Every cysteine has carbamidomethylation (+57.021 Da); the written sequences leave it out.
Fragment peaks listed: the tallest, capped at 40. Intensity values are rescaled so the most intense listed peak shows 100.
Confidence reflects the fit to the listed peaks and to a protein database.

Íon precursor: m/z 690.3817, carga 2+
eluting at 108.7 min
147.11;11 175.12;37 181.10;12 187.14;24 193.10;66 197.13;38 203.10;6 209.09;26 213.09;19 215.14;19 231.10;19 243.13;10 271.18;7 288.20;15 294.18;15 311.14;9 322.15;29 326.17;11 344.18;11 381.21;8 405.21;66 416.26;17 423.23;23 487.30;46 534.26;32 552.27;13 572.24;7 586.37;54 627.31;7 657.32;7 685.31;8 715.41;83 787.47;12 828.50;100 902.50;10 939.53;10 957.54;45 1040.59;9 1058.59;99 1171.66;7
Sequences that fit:
#1 (pyro)-QPLTELEVAQLR, probability 99%
Formula: C61H102N16O20
Mass error: +2.3 ppm
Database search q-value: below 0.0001
Source protein: L-lactate dehydrogenase (LDH, A7LBQ0)
Organism: Bombyx mori
Precursor neutral mass: 1378.749 Da
Order not fixed by the main ion series: Q1-P2
Ion assignments: 175.12 y1; 181.10 a2; 187.14 LT-CO internal; 197.13 LT-H2O internal; 203.10 TE-CO internal; 209.09 b2; 213.09 TE-H2O internal; 215.14 LT internal; 231.10 TE internal; 243.13 EL internal; 271.18 y2-NH3; 288.20 y2; 294.18 a3; 326.17 LTE-H2O internal; 344.18 LTE internal; 405.21 b4-H2O; 416.26 y3; 423.23 b4; 487.30 y4; 534.26 b5-H2O; 552.27 b5; 586.37 y5; 715.41 y6; 828.50 y7; 939.53 y8-H2O; 957.54 y8; 1058.59 y9; 1171.66 y10

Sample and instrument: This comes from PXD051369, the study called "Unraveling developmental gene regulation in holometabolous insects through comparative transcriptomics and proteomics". Taxonomy: Bombyx mori. The sample: material: whole animal; time: pupa, day 3 post-pupation; stage: pupa. Proteins were subjected to digestion with trypsin. MS instrument: Orbitrap Exploris 480 | fragmentation: HCD.